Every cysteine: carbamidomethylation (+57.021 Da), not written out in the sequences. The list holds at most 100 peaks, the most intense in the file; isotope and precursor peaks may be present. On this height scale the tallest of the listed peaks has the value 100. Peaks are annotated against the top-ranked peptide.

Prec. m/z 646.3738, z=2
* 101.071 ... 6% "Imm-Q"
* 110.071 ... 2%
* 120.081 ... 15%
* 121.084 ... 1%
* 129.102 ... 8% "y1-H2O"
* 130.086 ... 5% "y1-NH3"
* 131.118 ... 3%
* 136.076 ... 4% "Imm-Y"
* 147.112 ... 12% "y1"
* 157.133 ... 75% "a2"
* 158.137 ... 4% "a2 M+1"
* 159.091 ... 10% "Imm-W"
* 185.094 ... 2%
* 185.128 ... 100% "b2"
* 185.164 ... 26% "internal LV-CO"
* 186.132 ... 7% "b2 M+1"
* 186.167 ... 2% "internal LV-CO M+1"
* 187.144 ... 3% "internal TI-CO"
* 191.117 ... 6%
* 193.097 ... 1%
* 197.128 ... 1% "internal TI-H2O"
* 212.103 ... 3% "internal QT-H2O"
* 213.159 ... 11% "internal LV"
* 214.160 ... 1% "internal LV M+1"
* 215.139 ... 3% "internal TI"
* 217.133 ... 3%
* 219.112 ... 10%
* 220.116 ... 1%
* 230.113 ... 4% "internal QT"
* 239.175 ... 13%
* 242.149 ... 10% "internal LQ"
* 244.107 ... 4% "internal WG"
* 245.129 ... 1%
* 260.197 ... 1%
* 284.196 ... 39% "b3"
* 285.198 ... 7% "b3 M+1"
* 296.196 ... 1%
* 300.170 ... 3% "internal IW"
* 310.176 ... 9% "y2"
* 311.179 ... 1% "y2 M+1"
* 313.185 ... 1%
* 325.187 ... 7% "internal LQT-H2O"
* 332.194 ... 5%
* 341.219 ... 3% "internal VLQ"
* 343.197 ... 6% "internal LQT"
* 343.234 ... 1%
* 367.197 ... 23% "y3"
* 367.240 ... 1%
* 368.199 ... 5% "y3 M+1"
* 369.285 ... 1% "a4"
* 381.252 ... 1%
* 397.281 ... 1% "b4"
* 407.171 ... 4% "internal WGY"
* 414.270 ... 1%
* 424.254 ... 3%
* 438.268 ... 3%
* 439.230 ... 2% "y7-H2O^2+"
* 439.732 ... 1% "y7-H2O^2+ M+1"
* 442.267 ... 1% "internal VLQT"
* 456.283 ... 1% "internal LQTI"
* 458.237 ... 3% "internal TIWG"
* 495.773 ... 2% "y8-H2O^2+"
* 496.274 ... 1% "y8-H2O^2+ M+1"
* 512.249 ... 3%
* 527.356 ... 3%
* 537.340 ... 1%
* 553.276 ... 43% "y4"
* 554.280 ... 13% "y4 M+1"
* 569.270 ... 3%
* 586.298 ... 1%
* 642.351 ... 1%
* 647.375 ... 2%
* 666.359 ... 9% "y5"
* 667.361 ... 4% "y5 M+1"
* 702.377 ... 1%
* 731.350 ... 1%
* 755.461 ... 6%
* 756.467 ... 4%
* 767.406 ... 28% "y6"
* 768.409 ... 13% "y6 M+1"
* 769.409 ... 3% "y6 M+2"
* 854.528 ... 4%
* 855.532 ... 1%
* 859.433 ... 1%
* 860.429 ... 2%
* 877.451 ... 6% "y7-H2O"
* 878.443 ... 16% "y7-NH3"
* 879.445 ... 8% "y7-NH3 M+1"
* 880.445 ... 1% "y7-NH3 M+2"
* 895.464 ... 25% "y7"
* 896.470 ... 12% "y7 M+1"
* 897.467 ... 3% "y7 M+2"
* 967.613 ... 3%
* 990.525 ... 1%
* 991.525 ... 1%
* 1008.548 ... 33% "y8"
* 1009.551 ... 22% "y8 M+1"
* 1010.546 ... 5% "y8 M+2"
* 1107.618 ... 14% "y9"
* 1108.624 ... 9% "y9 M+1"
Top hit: ALVLQTIWGYK
Confidence in the match: very strong
Other possibilities: -
Modifications: none; Chemical formula: C63H98N14O15; Precursor mass error: -0.4 ppm; Backbone bonds with an ion: 9 of 10; From protein: Catenin delta-1 (CTNND1, O60716); Position in protein: 823-833

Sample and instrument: This one is from Homo sapiens. Peptide fragmentation: HCD.